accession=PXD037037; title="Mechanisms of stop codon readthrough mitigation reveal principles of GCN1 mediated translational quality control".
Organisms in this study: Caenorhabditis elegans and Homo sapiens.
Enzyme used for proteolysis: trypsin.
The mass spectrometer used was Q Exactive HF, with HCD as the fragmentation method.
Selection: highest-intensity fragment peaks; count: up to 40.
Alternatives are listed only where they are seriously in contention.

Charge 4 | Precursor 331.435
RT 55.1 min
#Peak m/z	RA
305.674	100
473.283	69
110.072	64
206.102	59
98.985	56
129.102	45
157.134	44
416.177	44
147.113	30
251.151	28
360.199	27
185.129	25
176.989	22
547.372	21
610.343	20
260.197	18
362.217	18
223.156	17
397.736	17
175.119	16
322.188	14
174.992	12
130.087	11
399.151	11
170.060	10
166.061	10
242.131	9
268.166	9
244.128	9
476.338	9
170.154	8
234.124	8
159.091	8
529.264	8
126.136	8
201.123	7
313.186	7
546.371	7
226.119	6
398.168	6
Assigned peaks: 305.674 y(5)(2+), 473.283 y(4), 110.072 imm(H), 157.134 internal-IA-CO, 416.177 b(4), 251.151 internal-LH, 360.199 y(3), 185.129 internal-IA, 610.343 y(5), 362.217 y(6)(2+), 223.156 internal-LH-CO, 397.736 y(7)(2+), 175.119 y(1), 322.188 internal-ALH, 399.151 b(4)-NH3, 244.128 b(2), 529.264 b(5), 226.119 b(2)-H2O, 398.168 b(4)-H2O
Peptide candidates:
  KN(deam)GDIALHLNAR (95%)
Modifications: deamidation on N2; Intensity explained: 59%; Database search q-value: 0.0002; Protein: 32 kDa GBP (lec-2, Q20684)